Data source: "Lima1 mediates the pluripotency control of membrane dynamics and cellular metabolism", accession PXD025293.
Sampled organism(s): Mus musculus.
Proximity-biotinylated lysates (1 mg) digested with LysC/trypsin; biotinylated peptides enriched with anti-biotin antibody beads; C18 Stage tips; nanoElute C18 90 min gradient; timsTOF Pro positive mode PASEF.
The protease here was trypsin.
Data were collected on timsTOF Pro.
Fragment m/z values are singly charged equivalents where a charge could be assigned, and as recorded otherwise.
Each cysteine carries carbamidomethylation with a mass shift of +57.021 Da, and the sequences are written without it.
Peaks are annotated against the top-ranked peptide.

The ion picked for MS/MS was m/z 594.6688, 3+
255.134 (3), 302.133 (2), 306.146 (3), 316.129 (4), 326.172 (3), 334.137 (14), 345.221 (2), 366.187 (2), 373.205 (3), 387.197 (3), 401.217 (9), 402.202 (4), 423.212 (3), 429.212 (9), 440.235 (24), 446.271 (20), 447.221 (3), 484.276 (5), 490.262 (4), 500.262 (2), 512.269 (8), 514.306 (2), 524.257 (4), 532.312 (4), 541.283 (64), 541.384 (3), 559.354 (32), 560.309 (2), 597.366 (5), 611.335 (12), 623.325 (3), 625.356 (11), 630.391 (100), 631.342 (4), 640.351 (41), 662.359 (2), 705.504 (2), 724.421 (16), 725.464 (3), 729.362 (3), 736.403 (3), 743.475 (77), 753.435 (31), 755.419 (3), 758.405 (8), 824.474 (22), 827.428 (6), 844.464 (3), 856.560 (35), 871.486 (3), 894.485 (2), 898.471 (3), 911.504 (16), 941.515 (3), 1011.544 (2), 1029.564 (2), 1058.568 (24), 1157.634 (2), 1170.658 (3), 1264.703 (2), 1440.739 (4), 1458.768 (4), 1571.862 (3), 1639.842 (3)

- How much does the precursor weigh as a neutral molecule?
  With 1.00728 as the proton mass, (m/z − 1.00728) × 3 = 1780.985 Da.

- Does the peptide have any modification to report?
  Modifications to report: none.

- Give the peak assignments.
  440.235 y4, 541.283 y5 +T, 640.351 y6 +V, 753.435 y7 +L, 824.474 y8 +A, 911.504 y9 +S, 1058.568 y10 +F, 1157.634 y11 +V, 1458.768 y14 +TEA, 1571.862 y15 +I, 625.356 b6, 724.421 b7 +V, 871.486 b8 +F, 1029.564 b10 +SA, 366.187 y3-17, 423.212 y4-17, 524.257 y5-17, 623.325 y6-17, 736.403 y7-17, 894.485 y9-17, 1440.739 y14-18, 1011.544 b10-18, 302.133 int(TEA), 306.146 int(FSA), 447.221 int(EAVF), 512.269 int(PITEA), 611.335 int(PITEAV)

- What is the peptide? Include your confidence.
  LPITEAVFSALVTGHAR
ID confidence: 0.99